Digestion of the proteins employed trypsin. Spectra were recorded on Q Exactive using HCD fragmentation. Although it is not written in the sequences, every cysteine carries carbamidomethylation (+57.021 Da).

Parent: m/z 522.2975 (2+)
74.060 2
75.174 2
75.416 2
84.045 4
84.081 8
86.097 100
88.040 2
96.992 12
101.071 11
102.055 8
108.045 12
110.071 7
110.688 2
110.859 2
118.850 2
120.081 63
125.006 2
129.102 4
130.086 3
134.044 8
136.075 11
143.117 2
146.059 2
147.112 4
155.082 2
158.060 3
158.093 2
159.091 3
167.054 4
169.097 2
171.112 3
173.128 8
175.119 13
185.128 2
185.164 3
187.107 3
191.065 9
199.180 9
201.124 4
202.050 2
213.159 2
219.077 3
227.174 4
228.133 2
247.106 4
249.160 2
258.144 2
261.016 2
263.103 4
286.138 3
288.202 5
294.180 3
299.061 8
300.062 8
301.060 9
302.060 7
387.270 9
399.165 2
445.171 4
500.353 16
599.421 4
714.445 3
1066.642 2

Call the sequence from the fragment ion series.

The precursor m/z of 522.2975 at charge 2+ translates to a neutral mass of 1042.580 Da.

y ladder from the C-terminus, baseline water + proton = 19.018:
y1 175.119: +156.101 = R
y2 288.202: +113.083 = L/I
y3 387.270: +99.068 = V
y4 500.353: +113.083 = L/I
y5 599.421: +99.068 = V
y6 714.445: +115.024 = D
What is left from the last y ion to MH+: 329.14 = an open gap

Reading, N- to C-terminus: [gap 329.14]DVLVLR (unresolved stretches are given as masses). Leu and Ile weigh the same, so both are written L.

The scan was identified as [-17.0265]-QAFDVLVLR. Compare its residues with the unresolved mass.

329.14 Da is [-17.0265]-QAF, whose residues add up to 329.138.
Peptide mass: 1042.581 Da (calculated).

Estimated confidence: 99%
Assignments:
84.045 → a1+
86.097 → imm L/I
88.040 → imm D
101.071 → imm Q
120.081 → imm F
155.082 → a2+
158.093 → y1-NH3+
175.119 → y1+
185.164 → internal-VL-CO
213.159 → internal-VL
263.103 → internal-FD
288.202 → y2+
387.270 → y3+
445.171 → b4+
500.353 → y4+
599.421 → y5+
714.445 → y6+